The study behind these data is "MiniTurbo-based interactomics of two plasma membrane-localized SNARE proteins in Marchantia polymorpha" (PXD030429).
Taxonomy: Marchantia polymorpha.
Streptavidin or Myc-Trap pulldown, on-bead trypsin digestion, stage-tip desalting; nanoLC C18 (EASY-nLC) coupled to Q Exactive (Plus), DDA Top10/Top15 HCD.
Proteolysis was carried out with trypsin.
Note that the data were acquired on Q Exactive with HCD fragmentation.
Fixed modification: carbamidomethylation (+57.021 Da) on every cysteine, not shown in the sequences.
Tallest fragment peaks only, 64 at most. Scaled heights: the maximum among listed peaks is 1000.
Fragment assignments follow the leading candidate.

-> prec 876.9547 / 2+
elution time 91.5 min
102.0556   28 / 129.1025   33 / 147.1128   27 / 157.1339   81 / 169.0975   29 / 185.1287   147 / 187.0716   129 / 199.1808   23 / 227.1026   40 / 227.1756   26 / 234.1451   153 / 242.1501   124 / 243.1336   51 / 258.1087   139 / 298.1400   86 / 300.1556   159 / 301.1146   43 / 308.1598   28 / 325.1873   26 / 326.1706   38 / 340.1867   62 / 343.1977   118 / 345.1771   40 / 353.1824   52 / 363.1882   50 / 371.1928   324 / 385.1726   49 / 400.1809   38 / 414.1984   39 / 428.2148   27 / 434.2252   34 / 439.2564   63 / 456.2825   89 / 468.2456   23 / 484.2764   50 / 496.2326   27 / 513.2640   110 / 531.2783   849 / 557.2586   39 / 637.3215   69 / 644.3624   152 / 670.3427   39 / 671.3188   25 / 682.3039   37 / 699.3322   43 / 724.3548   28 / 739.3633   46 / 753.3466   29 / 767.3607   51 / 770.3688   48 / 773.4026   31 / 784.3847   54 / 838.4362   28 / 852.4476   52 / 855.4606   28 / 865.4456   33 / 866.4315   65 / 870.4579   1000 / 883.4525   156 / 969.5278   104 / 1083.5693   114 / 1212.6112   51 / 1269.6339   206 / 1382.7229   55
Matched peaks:
immonium E 102.0556
y1-18 129.1025
y1 147.1128
a2 157.1339
int(PA) 169.0975
b2 185.1287
int(GE) 187.0716
int(PE) 227.1026
y2 234.1451
b3 242.1501
int(EL) 243.1336
int(AGE) 258.1087
int(PAE) 298.1400
int(GEL) 300.1556
int(GEN) 301.1146
int(VPE-18) 308.1598
int(VPE) 326.1706
int(PEL) 340.1867
a4 343.1977
y3-18 345.1771
b4-18 353.1824
y3 363.1882
b4 371.1928
int(PAES) 385.1726
int(GENV) 400.1809
int(LGEN) 414.1984
y4 434.2252
int(VPEL) 439.2564
a5 456.2825
b5 484.2764
y5-18 513.2640
y5 531.2783
int(PELPAE) 637.3215
y6 644.3624
b7 670.3427
b8-17 767.3607
y7 773.4026
b8 784.3847
y8-18 852.4476
a9 855.4606
b9-18 865.4456
b9-17 866.4315
y8 870.4579
b9 883.4525
y9 969.5278
y10 1083.5693
y11 1212.6112
y12 1269.6339
y13 1382.7229
Ranked matches:
#1 LAGELGENVPELPAESK (confidence 0.99)
Elemental formula: C76H125N19O28
Explained intensity: 92%
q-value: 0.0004
Neutral mass: 1751.895 Da